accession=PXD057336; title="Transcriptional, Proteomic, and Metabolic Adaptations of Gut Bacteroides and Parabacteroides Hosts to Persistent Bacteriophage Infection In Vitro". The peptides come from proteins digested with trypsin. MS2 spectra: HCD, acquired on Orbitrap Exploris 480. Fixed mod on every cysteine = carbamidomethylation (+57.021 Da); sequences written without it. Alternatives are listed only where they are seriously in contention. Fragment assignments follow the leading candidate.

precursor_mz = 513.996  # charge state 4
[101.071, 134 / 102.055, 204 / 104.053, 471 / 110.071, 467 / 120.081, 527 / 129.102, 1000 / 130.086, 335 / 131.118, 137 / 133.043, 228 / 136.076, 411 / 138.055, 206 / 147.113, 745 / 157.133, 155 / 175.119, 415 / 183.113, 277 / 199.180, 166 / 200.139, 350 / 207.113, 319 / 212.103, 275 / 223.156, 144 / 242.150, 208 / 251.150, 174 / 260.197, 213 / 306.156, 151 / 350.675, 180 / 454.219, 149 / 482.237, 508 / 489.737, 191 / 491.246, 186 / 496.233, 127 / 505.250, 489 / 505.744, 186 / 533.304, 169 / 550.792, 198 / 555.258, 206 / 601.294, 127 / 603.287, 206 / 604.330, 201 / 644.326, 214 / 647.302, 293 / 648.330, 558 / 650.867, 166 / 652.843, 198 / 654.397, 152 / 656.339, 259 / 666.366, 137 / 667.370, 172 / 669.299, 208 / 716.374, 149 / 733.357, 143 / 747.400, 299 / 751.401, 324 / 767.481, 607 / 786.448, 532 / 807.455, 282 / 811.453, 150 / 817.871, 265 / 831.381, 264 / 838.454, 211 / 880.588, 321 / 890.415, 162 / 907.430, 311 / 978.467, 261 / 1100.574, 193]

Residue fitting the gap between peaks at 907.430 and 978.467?
That is a gap of 71.037, so it matches alanine (A) (residue mass 71.037).

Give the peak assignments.
m/z 175.119: y1+
m/z 533.304: y4+
m/z 648.330: y5+
m/z 747.400: y6+
m/z 907.430: y7+
m/z 454.219: y7++
m/z 978.467: y8+
m/z 489.737: y8++
m/z 555.258: y9++
m/z 669.299: y11++
m/z 817.871: y14++
m/z 647.302: y17+++
m/z 716.374: b7+
m/z 306.156: int(PAH)
m/z 603.287: int(PAHPEA)
m/z 102.055: imm(E)
m/z 104.053: imm(M)
m/z 110.071: imm(H)
m/z 133.043: imm(C(cam))

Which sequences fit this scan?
{"LPAHPEAPMMACVDTEKR": 0.99}

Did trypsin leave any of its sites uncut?
1; cleavage was missed after K17.

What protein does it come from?
Alanine--tRNA ligase (alaS, A0AAQ0LNU2, Bacteroides intestinalis), residues 539 to 556.

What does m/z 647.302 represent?
The ion at m/z 647.302 is y17+++, corresponding to the last 17 residues (PAHPEAPMMACVDTEKR), charge 3+.

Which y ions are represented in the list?
y1, y4, y5, y6, y7, y8, y9, y11, y14 and y17.